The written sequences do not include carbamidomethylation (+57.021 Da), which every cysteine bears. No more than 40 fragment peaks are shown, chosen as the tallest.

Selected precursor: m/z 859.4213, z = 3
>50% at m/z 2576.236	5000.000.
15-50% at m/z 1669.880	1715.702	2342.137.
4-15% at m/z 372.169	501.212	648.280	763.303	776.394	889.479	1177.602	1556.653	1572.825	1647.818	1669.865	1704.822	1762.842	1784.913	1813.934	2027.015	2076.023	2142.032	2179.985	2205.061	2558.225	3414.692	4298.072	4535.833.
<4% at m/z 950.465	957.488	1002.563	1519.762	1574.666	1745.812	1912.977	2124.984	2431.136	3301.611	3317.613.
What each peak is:
776.394 → y6
889.479 → y7 +I
1002.563 → y8 +L
1813.934 → y15
2076.023 → y17 +FD
2205.061 → y18 +E
2342.137 → y19 +H
372.169 → b3 +YAH
501.212 → b4 +E
648.280 → b5 +F
763.303 → b6 +D
1574.666 → b13
2179.985 → b18
1556.653 → b13-H2O
2576.236 → parent
Hits: {"YAHEFDPDLDENKLIYTDIHK": "good, 90%"}
PTMs: none
Monoisotopic mass: 2575.2231 Da
Mass error: +7.4 ppm
Explained intensity: 42%
Cleavages seen: 9 of 20
Order not shown by the fragments: Y1-A2, P7-K13, Y16-D18, I19-K21

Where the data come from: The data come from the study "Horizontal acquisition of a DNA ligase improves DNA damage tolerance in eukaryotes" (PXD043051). Organism of origin: Adineta vaga. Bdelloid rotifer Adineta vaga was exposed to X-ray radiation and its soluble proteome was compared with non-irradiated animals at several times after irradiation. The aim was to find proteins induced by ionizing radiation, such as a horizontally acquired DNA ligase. The peptides result from digestion with trypsin. Mass spectrometer: timsTOF Pro.